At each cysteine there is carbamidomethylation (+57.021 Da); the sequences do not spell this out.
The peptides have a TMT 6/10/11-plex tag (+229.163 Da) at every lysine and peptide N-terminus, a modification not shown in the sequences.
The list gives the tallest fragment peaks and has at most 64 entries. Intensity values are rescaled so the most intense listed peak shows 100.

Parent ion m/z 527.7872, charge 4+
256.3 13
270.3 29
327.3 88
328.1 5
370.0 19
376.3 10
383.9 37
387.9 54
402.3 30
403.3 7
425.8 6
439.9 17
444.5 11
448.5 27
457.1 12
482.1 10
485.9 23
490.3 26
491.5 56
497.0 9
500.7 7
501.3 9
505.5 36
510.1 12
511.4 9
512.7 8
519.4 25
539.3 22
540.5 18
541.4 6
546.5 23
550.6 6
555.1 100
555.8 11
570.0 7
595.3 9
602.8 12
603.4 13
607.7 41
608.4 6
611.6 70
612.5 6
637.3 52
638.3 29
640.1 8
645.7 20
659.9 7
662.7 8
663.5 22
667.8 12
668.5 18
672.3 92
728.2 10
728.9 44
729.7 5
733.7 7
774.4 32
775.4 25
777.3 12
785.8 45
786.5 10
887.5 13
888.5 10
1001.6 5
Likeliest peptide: TAHNLENVLIHFWER, very strong, 99%
Modified residues: only the fixed ones
Elemental formula: C94[13C]4H147N26[15N]O25
Monoisotopic mass: 2107.1166 Da
Error: +1.5 ppm
Share of listed intensity explained: 63%
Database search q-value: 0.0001
From protein: E3 ubiquitin-protein ligase listerin (LTN1, O94822)
Precursor neutral mass: 2107.120 Da
Residues the ladder does not order: T1-A2, W13-R15
Annotation:
256.3 13 ?
270.3 29 b3(2+)
327.3 88 b4(2+)
328.1 5 ?
370.0 19 ?
376.3 10 ?
383.9 37 b5(2+)
387.9 54 y5(2+)
402.3 30 b2
403.3 7 b2 isotope
425.8 6 ?
439.9 17 ?
444.5 11 y6(2+)
448.5 27 b6(2+) or y10(3+)
457.1 12 ?
482.1 10 ?
485.9 23 ?
490.3 26 y3
491.5 56 b11(3+)
497.0 9 ?
500.7 7 y7(2+)
501.3 9 ?
505.5 36 b7(2+)
510.1 12 ?
511.4 9 ?
512.7 8 ?
519.4 25 ?
539.3 22 b3
540.5 18 ?
541.4 6 ?
546.5 23 ?
550.6 6 y8(2+)
555.1 100 b8(2+)
555.8 11 ?
570.0 7 y13(3+)
595.3 9 ?
602.8 12 ?
603.4 13 ?
607.7 41 y9(2+)
608.4 6 ?
611.6 70 b9(2+)
612.5 6 ?
637.3 52 y4
638.3 29 ?
640.1 8 ?
645.7 20 ?
659.9 7 ?
662.7 8 ?
663.5 22 ?
667.8 12 b10(2+)
668.5 18 ?
672.3 92 y10(2+)
728.2 10 ?
728.9 44 ?
729.7 5 ?
733.7 7 ?
774.4 32 y5
775.4 25 ?
777.3 12 ?
785.8 45 y12(2+)
786.5 10 ?
887.5 13 y6
888.5 10 ?
1001.6 5 ?

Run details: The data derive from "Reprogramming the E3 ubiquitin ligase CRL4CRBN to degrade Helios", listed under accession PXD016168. Species of origin: Homo sapiens. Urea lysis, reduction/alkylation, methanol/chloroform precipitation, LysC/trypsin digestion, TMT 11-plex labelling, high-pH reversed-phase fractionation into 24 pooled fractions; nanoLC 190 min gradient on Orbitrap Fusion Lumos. Digested with trypsin. Setup: Orbitrap Fusion Lumos, CID. Low-resolution MS/MS; allow 0.5 m/z on fragment masses.